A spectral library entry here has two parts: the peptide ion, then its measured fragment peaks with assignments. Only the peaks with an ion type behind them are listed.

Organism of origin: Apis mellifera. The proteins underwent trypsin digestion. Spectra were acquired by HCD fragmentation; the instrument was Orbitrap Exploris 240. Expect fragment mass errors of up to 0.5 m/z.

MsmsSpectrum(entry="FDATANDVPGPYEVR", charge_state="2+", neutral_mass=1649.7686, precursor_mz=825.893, peaks=[(136.12,0.09,"Imm-Y"),(175.16,0.17,"y1"),(235.13,0.12,"a2"),(263.21,0.32,"b2"),(274.20,0.23,"y2"),(334.21,0.17,"b3"),(417.23,0.12,"b4-H2O"),(435.22,0.06,"b4"),(720.41,0.09,"y6"),(800.47,0.09,"y7-NH3"),(817.54,1.00,"y7"),(818.49,0.51,"y7 isotope"),(916.60,0.32,"y8"),(917.56,0.11,"y8 isotope"),(1031.62,0.08,"y9"),(1145.71,0.15,"y10"),(1216.68,0.12,"y11"),(1217.75,0.10,"y11 isotope")])
Chance of being right: 0.99

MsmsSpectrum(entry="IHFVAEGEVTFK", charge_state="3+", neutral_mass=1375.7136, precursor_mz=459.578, peaks=[(120.18,1.00,"Imm-F"),(147.25,0.65,"y1"),(251.22,0.86,"b2"),(294.25,0.46,"y2"),(395.24,0.64,"y3"),(398.29,0.98,"b3")])
Chance of being right: 0.99